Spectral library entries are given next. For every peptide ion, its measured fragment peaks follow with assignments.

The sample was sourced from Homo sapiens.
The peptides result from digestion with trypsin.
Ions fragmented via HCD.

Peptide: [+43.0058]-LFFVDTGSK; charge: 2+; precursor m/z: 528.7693
120.081 = 100 = imm. F
129.066 = 7
129.102 = 64 = a1
130.086 = 13 = y1-NH3
133.086 = 10
136.076 = 10
147.101 = 5
147.113 = 23 = y1
154.123 = 7
157.097 = 37 = b1
157.134 = 6
171.149 = 9
175.119 = 10
185.129 = 7
185.165 = 4
197.128 = 6
199.180 = 7
201.123 = 8
215.139 = 6
216.133 = 5 = y2-H2O
219.149 = 8
230.077 = 6
233.165 = 24
234.144 = 8 = y2
244.092 = 6
260.197 = 21
261.160 = 9
267.150 = 11
270.181 = 6
284.197 = 7
286.140 = 5
287.098 = 8
291.166 = 17 = y3
295.143 = 9 = y6-NH3^2
298.176 = 8
304.165 = 18 = b2
358.135 = 5
359.265 = 6
372.178 = 6
374.202 = 5 = y4-H2O
392.213 = 45 = y4
426.197 = 4
430.302 = 16
460.285 = 6
489.229 = 7 = y5-H2O
492.308 = 6
507.240 = 36 = y5
510.320 = 13
511.317 = 7
514.226 = 5
543.386 = 29
573.371 = 9
588.303 = 4 = y6-H2O
606.308 = 47 = y6
656.468 = 7
686.454 = 10
689.339 = 5
735.368 = 6 = y7-H2O
753.375 = 80 = y7
770.510 = 8
788.410 = 4
885.542 = 5
900.444 = 33 = y8
942.561 = 13
Chance of being right: 99%

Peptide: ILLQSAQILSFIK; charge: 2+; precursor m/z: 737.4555
110.071 = 8
120.081 = 49 = imm. F
125.018 = 6
129.102 = 10 = y1-H2O
131.118 = 10
132.080 = 8
146.113 = 6
147.113 = 15 = y1
177.991 = 7
199.180 = 98 = a2
211.143 = 9
214.153 = 7 = internal LQ-CO
227.175 = 100 = b2
242.149 = 24 = internal LQ
243.112 = 9
244.053 = 6
260.197 = 8 = y2
300.172 = 6
311.172 = 10
317.856 = 7
389.180 = 9
427.139 = 7
494.294 = 9 = y4
558.822 = 11 = y10-H2O^2
607.163 = 8
607.386 = 8 = y5
848.515 = 9 = y7
883.531 = 11
919.545 = 30 = y8
970.559 = 14
1006.587 = 58 = y9
1123.550 = 9
1134.637 = 25 = y10
1247.732 = 25 = y11
1387.735 = 9
Chance of being right: 99%